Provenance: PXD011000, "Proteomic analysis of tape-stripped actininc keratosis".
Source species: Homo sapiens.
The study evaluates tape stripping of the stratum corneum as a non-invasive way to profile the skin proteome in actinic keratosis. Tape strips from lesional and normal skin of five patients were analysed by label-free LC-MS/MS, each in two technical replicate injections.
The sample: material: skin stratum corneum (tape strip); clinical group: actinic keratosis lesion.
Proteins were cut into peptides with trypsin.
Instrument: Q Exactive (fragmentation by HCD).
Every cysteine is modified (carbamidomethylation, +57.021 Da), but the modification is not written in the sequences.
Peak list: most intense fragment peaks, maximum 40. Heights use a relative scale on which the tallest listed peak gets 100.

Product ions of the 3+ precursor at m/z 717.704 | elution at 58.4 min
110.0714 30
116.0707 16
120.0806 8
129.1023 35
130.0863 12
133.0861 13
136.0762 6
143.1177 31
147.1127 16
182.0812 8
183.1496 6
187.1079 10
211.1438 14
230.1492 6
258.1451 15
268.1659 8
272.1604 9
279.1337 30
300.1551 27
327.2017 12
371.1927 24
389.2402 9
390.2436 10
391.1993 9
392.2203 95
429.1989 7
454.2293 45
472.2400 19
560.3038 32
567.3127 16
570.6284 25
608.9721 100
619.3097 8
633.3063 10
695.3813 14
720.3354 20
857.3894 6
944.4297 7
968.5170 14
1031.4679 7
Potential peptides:
1. PTKDVRPINVSSHCPSAGTK (strong, 90%)
Calculated monoisotopic mass: 2150.0902 Da
Matched intensity: 39%
Backbone bonds with an ion: 7 of 19
Source protein: Kallikrein-5 (KLK5, Q9Y337)
Residues: 165-184
Neutral mass: 2150.090 Da
Stretches of unproven order: P1-K3, D4-V10, P15-T19
Explained peaks: imm H at 110.0714 | y2-NH3++ at 116.0707 | y1-H2O at 129.1023 | y1-NH3 at 130.0863 | y1 at 147.1127 | y2-H2O at 230.1492 | b3 at 327.2017 | y8++ at 429.1989 | y6 at 560.3038 | y17+++ at 608.9721 | y7 at 720.3354 | y8 at 857.3894 | y9 at 944.4297 | y10 at 1031.4679